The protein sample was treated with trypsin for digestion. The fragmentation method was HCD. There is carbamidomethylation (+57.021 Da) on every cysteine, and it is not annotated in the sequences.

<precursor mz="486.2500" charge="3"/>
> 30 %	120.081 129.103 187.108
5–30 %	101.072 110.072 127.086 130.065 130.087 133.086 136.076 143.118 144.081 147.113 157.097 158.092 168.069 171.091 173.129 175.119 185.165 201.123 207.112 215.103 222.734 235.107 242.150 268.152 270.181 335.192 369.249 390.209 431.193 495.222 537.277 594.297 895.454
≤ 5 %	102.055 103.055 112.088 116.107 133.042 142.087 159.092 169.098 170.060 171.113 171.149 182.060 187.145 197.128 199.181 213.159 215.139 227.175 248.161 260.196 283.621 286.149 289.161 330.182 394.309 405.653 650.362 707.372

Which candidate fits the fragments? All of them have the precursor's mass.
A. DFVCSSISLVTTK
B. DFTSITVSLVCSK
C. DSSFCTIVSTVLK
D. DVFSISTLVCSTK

Candidate D, DVFSISTLVCSTK. Matched b and y ions: 2 for A, 1 for B, 2 for C and 8 for D.

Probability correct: 0.99
Labelled peaks: imm. F (120.081) | y1-18 (129.103) | y1-17 (130.087) | imm. C(cam) (133.042) | y1 (147.113) | y3-18^2 (159.092) | a2 (187.108) | b2 (215.103) | y2 (248.161) | y3 (335.192) | b4-18 (431.193) | y4 (495.222) | y5 (594.297) | y6 (707.372) | y8 (895.454)